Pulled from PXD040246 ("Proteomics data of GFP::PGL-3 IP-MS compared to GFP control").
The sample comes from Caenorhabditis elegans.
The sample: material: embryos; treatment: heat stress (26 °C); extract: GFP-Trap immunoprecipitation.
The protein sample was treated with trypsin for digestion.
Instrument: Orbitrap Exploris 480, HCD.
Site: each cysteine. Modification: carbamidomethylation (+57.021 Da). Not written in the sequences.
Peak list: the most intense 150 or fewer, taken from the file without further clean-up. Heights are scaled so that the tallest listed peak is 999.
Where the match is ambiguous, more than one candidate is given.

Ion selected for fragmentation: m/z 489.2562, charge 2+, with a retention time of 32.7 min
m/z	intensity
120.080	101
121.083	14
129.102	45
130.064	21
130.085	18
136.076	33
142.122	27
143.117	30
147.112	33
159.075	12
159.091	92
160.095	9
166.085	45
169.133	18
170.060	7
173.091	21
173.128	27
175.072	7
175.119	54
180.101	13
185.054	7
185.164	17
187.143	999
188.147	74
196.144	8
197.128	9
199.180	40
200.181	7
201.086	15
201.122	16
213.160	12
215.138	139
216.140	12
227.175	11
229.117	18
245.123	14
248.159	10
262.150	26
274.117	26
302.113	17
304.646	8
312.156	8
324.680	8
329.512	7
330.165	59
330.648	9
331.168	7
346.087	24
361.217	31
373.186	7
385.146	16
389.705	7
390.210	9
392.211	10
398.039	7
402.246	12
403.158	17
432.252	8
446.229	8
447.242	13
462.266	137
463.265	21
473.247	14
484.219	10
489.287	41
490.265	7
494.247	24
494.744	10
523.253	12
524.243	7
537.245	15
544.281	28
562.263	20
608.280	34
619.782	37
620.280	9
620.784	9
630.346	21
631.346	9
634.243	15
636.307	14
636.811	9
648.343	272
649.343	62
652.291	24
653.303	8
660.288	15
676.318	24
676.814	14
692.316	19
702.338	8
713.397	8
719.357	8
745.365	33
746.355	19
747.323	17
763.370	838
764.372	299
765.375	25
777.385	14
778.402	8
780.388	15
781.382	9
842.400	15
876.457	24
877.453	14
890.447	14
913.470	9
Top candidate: TIDWTVSR (very strong)
Modifications: none
Molecular formula: C43H68N12O14
Theoretical neutral mass: 976.4978 Da
Precursor error: +0.1 ppm
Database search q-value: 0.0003
Stretches of unproven order: none
Assigned peaks:
159.09  imm. W
160.10  imm. W M+1
173.13  int. TV-28
175.12  y1
187.14  a2
188.15  a2 M+1
197.13  b2-18
201.12  int. TV
215.14  b2
216.14  b2 M+1
229.12  int. ID
245.12  y2-17
262.15  y2
274.12  int. DW-28
302.11  int. DW
312.16  b3-18
330.17  b3
331.17  b3 M+1
361.22  y3
373.19  y6-18^2
385.15  int. DWT-18
403.16  int. DWT
462.27  y4
463.27  y4 M+1
648.34  y5
649.34  y5 M+1
745.37  y6-18
763.37  y6
764.37  y6 M+1
765.38  y6 M+2
876.46  y7
877.45  y7 M+1